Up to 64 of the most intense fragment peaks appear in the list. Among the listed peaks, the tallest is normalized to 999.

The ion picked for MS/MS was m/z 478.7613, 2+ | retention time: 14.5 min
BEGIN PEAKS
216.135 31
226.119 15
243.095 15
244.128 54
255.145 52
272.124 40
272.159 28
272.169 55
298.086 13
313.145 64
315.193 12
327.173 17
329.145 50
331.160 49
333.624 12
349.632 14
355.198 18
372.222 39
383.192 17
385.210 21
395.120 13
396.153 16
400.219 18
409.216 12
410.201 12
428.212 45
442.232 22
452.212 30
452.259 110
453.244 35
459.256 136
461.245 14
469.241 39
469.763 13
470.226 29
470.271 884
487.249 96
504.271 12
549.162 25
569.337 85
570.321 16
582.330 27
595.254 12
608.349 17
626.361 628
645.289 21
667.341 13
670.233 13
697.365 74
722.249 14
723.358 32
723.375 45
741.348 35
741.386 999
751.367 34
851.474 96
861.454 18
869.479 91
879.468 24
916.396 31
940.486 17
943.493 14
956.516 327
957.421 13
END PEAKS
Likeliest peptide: SKDGVPTPR
Confidence: almost certain
Calculated monoisotopic mass: 955.5087 Da; Share of listed intensity explained: 83%; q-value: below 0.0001; Taxon: Caulobacter vibrioides; Measured neutral mass: 955.508 Da; Stretches of unproven order: P6-T7, P8-R9
Matched peaks:
y2 272.169
y4 470.271
y5 569.337
y6 626.361
y7 741.386
y8 869.479
b2 216.135
b3 331.160
b5 487.249
b5++ 244.128
y2-NH3 255.145
y4-H2O 452.259
y4-NH3 453.244
y6-H2O 608.349
y7-H2O 723.375
y8-H2O 851.474
b3-H2O 313.145
b5-H2O 469.241
b5-NH3 470.226
b7-H2O 667.341
b8-NH3++ 383.192
a5 459.256
parent 956.516
int. DGV 272.124
int. GVPT 355.198
int. KDGV 400.219

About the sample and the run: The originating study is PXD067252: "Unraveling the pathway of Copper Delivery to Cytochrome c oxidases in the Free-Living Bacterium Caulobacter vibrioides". The sample under study is from Caulobacter vibrioides NA1000. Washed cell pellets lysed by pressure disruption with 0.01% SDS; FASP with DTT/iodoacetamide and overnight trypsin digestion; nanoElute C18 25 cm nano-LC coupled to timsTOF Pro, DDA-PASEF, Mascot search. Experimental condition: strain: NA1000; material: whole cells. Cleavage enzyme: trypsin. Acquired on timsTOF Pro.